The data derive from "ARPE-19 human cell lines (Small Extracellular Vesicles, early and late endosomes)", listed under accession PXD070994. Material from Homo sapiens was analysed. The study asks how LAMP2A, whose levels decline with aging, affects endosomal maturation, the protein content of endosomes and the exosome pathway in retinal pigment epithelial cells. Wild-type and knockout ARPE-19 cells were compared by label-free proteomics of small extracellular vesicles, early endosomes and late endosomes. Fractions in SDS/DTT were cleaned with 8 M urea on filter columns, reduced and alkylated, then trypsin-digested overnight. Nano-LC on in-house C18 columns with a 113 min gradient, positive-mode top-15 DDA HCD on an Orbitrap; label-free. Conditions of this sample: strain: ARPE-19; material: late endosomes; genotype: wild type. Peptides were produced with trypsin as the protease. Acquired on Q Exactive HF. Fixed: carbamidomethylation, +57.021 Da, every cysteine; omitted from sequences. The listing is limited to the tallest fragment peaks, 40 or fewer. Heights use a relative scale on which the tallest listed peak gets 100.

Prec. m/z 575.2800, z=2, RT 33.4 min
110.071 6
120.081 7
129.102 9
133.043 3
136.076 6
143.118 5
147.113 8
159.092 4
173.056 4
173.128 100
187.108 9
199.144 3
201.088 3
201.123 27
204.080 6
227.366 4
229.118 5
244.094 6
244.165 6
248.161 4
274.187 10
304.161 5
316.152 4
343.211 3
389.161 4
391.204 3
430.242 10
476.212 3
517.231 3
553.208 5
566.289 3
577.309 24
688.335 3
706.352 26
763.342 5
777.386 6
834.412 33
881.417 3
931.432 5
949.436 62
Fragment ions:
m/z 187.108: y2+
m/z 343.211: y3+
m/z 430.242: y4+
m/z 577.309: y5+
m/z 706.352: y6+
m/z 777.386: y7+
m/z 834.412: y8+
m/z 949.436: y9+
m/z 201.123: b2+
m/z 316.152: b3+
m/z 688.335: y6-H2O+
m/z 931.432: y9-H2O+
m/z 173.128: a2+
m/z 173.056: internal DG
m/z 201.088: internal AE
m/z 229.118: internal LD
m/z 244.094: internal DGA
m/z 120.081: imm F
Peptide matches:
1) SLDGAEFSRPA (99%)
Modified residues: none
Formula: C49H76N14O18
Monoisotopic mass: 1148.5462 Da
Precursor mass error: -0.7 ppm
Backbone bonds with an ion: 8 of 10
Protein match: Band 4.1-like protein 1 (EPB41L1, Q9H4G0)
Position in protein: 430-440
Peptide ends: one end was not made by the enzyme